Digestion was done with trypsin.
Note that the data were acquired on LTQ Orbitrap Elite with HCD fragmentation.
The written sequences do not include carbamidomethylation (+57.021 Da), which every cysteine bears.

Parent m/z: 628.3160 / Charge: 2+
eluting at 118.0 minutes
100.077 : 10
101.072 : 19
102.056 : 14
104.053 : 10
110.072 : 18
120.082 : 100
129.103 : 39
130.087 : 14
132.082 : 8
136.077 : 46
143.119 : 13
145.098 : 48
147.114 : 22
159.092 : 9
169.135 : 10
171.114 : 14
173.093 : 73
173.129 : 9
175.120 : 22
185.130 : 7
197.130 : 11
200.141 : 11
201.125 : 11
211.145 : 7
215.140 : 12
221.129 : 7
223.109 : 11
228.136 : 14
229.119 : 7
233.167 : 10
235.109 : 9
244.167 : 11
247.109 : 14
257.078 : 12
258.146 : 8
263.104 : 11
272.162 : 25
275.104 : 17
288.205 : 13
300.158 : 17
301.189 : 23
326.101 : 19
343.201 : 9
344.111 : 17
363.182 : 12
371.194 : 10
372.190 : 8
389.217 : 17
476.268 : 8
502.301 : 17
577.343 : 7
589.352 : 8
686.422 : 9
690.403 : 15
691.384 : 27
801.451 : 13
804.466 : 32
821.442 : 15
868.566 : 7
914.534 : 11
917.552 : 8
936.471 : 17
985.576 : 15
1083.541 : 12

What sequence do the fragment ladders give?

Precursor at m/z 628.3160 and 2+, hence neutral mass 1254.617 Da.

The y series goes from the C-terminus, and its starting value is water plus a proton (19.018):
y1 175.120: +156.102 = R
y3 363.182: +188.062 = possibly G + M, or S + T
y4 476.268: +113.086 = L/I
y5 589.352: +113.084 = L/I
y6 690.403: +101.051 = T
y7 821.442: +131.039 = M
y8 936.471: +115.029 = D
y9 1083.541: +147.070 = F
From the final y ion to the full peptide (MH+): 172.08 = possibly A + T

Reading, N- to C-terminus: [172.08]FDMTLL[188.062]R (unresolved stretches are given as masses). L = Leu or Ile.

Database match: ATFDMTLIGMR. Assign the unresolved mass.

172.08: AT, 172.085 by calculation
188.062: GM, 188.062 by calculation
Peptide mass: 1254.610 Da (calculated).

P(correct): 0.99
Labelled peaks:
175.120: y1
363.182: y3
476.268: y4
589.352: y5
690.403: y6
821.442: y7
936.471: y8
1083.541: y9
173.093: b2
145.098: a2
104.053: immonium M
120.082: immonium F